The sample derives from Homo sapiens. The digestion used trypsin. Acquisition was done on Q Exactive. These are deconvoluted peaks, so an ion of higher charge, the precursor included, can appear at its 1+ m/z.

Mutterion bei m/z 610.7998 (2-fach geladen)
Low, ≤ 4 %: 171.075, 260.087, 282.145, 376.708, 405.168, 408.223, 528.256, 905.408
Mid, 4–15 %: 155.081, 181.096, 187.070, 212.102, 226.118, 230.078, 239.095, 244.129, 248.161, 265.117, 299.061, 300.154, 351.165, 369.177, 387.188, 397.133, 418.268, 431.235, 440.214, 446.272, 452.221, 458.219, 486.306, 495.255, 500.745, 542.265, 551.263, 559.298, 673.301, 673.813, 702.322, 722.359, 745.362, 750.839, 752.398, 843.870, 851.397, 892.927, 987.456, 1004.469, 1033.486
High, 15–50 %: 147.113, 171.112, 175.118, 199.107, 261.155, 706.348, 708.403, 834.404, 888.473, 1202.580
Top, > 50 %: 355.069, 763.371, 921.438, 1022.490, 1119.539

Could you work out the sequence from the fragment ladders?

Neutral precursor mass: 1219.585 Da, from m/z 610.7998 at charge 2+.

Reading the y ions from the C-terminus, with water plus a proton (19.018) as the start:
y1 147.113: +128.095 = K
y2 261.155: +114.042 = N
y3 408.223: +147.068 = F
y4 495.255: +87.032 = S
y6 706.348: +211.093 = perhaps N + P (order unknown)
y7 763.371: +57.023 = G
y8 834.404: +71.033 = A
y9 921.438: +87.034 = S
y10 1022.490: +101.052 = T
y11 1119.539: +97.049 = P
From: last y ion; to: whole peptide (MH+); difference: 101.05 = T

From a start of one proton (1.007), the b ions read from the N-terminal end:
b2 199.107: +198.100 = perhaps P + T (order unknown)
b3 300.154: +101.047 = T
b4 387.188: +87.034 = S
b5 458.219: +71.031 = A

Sequence with mass gaps: TPTSAG{211.093}SFNK.

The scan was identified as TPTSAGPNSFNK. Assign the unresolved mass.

211.093: PN, 211.096 by calculation
Total: 1219.583 Da calculated, 1219.585 Da from the precursor.

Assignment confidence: 0.99
Fragment assignments: 147.113 y1 +K, 261.155 y2 +N, 408.223 y3 +F, 495.255 y4 +S, 706.348 y6 +PN, 763.371 y7 +G, 834.404 y8 +A, 921.438 y9 +S, 1022.490 y10 +T, 1119.539 y11 +P, 199.107 b2 +TP, 300.154 b3 +T, 387.188 b4 +S, 458.219 b5 +A, 244.129 y2-NH3, 745.362 y7-H2O, 452.221 y9-H2O^2+, 1004.469 y10-H2O, 551.263 y11-H2O^2+, 181.096 b2-H2O, 282.145 b3-H2O, 369.177 b4-H2O, 440.214 b5-H2O, 171.112 a2, 155.081 internal GP, 212.102 internal PN, 226.118 internal AGP